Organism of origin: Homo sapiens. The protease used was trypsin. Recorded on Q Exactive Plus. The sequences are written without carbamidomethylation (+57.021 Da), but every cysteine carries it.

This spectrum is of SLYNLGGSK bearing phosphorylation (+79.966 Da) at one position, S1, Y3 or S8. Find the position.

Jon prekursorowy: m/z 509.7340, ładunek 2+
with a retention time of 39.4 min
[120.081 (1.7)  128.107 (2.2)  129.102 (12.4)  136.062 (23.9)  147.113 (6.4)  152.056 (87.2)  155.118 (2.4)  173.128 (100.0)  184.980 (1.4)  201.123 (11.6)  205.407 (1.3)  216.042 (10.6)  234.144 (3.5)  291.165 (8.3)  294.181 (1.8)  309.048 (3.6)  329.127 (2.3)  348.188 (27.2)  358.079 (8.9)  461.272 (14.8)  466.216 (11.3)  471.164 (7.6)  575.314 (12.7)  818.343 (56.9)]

Judged by b2 at 201.123, y8++ at 466.216 and y7 at 818.343, the fit is to Y3 and not to S1. The evidence from y4 at 348.188, y5 at 461.272 and y6 at 575.314 fits Y3 and not S8. Assigned site Y3: SLY[Phospho]NLGGSK.

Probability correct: 99%
Annotated peaks: 147.113 -> y1; 234.144 -> y2; 291.165 -> y3; 348.188 -> y4; 461.272 -> y5; 575.314 -> y6; 818.343 -> y7; 466.216 -> y8++; 201.123 -> b2; 129.102 -> y1-H2O; 173.128 -> a2; 358.079 -> int. Y[Phospho]N; 471.164 -> int. LY[Phospho]N; 216.042 -> Y(ph) immonium